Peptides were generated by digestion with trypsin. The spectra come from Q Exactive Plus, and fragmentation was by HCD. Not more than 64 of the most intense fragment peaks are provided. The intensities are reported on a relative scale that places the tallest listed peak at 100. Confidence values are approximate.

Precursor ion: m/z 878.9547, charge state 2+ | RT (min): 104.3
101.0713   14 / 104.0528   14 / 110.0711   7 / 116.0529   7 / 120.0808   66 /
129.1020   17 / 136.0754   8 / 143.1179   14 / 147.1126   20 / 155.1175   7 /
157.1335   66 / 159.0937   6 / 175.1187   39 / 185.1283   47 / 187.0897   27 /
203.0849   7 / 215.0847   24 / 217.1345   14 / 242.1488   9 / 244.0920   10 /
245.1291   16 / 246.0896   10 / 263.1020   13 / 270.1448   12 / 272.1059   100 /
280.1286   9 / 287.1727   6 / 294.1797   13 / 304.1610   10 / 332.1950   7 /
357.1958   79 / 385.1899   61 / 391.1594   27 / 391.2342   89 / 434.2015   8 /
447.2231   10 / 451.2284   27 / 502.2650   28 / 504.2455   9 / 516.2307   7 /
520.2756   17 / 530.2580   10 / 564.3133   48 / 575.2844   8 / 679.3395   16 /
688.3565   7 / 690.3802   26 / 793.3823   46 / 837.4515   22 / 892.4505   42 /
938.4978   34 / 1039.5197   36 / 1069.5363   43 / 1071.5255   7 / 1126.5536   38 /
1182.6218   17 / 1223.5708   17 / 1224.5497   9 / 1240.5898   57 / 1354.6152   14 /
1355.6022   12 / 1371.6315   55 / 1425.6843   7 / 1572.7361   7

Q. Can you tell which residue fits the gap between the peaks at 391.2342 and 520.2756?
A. Here the gap is 129.0414, a match for glutamate (E) with its residue mass of 129.0426.

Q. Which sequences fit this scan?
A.
  AIFDQLMTFGIEPFK	0.99

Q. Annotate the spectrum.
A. 391.2342 is y3, 120.0808 is imm F, 157.1335 is a2, 185.1283 is b2, 1069.5363 is y9, 938.4978 is y8, 502.2650 is y4-H2O, 391.1594 is int(FDQ), 690.3802 is y6, 837.4515 is y7, 147.1126 is y1, 520.2756 is y4, 1182.6218 is y10, 129.1020 is y1-H2O, 101.0713 is imm Q, 104.0528 is imm M, 294.1797 is y2, 447.2231 is b4, 504.2455 is int(IFDQ), 575.2844 is b5, 332.1950 is b3

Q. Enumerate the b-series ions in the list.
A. b2, b3, b4 and b5.

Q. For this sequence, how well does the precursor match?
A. The calculated m/z is 878.9526, so the error is +2.4 ppm.

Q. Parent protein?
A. Condensin complex subunit 3 (NCAPG, Q9BPX3), residues 644 to 658.